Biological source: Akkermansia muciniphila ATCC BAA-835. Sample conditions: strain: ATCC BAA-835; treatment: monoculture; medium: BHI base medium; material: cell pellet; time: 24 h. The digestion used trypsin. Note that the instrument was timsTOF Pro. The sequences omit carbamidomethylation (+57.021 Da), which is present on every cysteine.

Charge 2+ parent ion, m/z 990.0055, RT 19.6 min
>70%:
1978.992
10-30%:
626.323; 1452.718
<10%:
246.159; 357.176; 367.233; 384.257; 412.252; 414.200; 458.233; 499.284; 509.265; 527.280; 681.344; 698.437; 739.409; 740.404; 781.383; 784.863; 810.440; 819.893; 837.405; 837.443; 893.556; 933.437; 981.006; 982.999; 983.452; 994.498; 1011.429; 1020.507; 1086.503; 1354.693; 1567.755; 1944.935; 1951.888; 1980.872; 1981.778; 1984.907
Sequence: GIGLADPGGVNSMALPAPDAR (0.99)
Modified residues: none
Theoretical neutral mass: 1977.9942 Da
Bonds covered: 10 of 20
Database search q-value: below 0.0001
Organism: Akkermansia muciniphila
Neutral mass: 1977.996 Da
Order taken from the database: G1-L4, P7-G8, G9-V10, N11-M13, P16-A17, P18-D19, A20-R21
Fragment ions:
* 246.16 = y2
* 458.23 = y4
* 626.32 = y6
* 739.41 = y7
* 810.44 = y8
* 1452.72 = y15
* 1567.76 = y16
* 819.89 = y17++
* 412.25 = b5
* 527.28 = b6
* 681.34 = b8
* 837.44 = b10
* 509.27 = b6-H2O
* 1020.51 = b12-H2O
* 384.26 = a5
* 499.28 = a6
* 981.01 = p-H2O++
* 1978.99 = p
* 357.18 = internal-GLAD